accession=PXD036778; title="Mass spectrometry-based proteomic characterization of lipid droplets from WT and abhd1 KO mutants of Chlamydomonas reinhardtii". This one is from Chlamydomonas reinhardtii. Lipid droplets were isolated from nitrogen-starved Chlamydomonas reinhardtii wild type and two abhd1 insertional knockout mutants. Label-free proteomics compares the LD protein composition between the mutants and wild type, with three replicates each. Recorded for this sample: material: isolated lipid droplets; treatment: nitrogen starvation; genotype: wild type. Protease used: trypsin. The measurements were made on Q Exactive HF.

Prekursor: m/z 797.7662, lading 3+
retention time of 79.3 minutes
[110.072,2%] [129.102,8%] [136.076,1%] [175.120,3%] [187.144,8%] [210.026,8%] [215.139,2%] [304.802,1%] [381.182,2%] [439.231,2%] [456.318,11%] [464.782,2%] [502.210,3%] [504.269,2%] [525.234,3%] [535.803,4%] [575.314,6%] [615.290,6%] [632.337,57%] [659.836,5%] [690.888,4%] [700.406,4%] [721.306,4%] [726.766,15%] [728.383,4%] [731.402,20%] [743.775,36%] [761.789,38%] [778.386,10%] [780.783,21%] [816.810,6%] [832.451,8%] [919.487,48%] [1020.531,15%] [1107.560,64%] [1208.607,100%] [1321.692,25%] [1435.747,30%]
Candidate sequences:
- TLKLIYSHNLTSTSTVGAEVTR (prob. 99%)
Modified residues: none; Chemical formula: C104H175N29O35; Monoisotopic mass: 2390.2805 Da; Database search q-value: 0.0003; Source protein: Uncharacterized protein (CHLRE_05g241950v5, A8I528); Protein positions: 184-205; Species: Chlamydomonas reinhardtii; Observed mass: 2390.277 Da; Residues whose order the peaks leave open: T1-L2, K3-L4, I5-H8, A18-T21
Marked peaks:
imm(H): 110.07
imm(Y): 136.08
y1+: 175.12
a2+: 187.14
b2+: 215.14
b4+: 456.32
b9++: 535.80
y5+: 575.31
y6+: 632.34
y7+: 731.40
y15-NH3++: 778.39
y8+: 832.45
y9+: 919.49
y10+: 1020.53
y11+: 1107.56
y12+: 1208.61
y13+: 1321.69
y14+: 1435.75